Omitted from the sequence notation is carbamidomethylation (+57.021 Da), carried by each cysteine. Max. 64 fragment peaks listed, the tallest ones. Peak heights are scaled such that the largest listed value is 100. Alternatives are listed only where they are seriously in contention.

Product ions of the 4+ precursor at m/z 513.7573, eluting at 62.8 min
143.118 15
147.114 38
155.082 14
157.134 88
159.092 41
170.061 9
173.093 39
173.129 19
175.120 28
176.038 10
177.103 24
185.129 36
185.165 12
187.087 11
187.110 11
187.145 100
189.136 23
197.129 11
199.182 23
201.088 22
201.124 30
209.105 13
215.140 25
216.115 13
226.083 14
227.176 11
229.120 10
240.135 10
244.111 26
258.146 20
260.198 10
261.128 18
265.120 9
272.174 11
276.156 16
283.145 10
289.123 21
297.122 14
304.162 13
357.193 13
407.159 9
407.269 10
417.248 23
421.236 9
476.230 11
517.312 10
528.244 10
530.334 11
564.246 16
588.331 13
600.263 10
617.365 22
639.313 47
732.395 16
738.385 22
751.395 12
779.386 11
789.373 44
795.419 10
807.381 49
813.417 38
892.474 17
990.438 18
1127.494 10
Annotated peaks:
ion	m/z
y1	147.114
a2	157.134
W immonium	159.092
b2	185.129
y3-H2O 2+	187.087
y2-H2O	258.146
y2	276.156
internal GWL	357.193
y4	528.244
y9 2+	564.246
y8	990.438
y9	1127.494
Candidates: {"ALAEGWLLAHANNYHDEK": "high"}
Modifications: none
Theoretical neutral mass: 2050.9861 Da
Share of listed intensity explained: 24%
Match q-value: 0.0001
Protein's organism: Kuenenia stuttgartiensis

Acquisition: The study's record names Candidatus Kuenenia stuttgartensis and Candidatus Brocadia sapporoensis. Recorded for this sample: material: enrichment culture biomass. Protein cleavage by trypsin. The instrument was Q Exactive, and the fragmentation method was HCD.